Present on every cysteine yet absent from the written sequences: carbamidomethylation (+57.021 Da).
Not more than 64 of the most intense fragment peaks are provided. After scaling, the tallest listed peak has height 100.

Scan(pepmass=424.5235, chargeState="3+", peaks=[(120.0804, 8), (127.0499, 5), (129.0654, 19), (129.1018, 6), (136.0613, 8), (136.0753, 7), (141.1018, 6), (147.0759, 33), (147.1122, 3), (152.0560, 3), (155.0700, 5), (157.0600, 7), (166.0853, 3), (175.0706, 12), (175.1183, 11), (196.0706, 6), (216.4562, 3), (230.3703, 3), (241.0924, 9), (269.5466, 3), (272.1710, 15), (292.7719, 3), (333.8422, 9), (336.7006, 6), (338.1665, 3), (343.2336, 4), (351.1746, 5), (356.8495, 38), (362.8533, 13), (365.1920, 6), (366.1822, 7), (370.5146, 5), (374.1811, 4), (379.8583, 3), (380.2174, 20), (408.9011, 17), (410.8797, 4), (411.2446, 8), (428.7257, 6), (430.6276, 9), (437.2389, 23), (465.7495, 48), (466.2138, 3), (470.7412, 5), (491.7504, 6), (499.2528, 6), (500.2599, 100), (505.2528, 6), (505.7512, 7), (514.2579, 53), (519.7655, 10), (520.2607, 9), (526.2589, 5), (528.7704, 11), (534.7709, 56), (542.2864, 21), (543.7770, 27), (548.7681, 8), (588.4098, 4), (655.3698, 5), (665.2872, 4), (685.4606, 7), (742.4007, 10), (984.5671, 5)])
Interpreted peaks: y1 +R (175.1183); y2 +P (272.1710); y5++ +LMR (336.7006); y6++ +S (380.2174); y7++ +N (437.2389); y8++ +G (465.7495); b2 +SS (175.0706); y3-NH3 (411.2446); y4-NH3 (542.2864); y5-NH3 (655.3698); y6-NH3 (742.4007); y7-NH3++ (428.7257); y9-H3PO4++ (500.2599); y10-H3PO4++ (543.7770); b2-H2O (157.0600); a2 (147.0759)
Proposed peptide: SSS(+79.97)GNSLMRPR
Match confidence: 98%
Elemental formula: C46H83N18O20PS
Mass error: -0.2 ppm
Intensity explained: 45%
Bond coverage: 7 of 10
Observed mass: 1270.549 Da

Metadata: Species listed for the study: Saccharomyces cerevisiae and Homo sapiens. Conditions of this sample: extract: phosphopeptides (Fe(III)-IMAC enrichment). Instrument for these spectra: Orbitrap Fusion Lumos.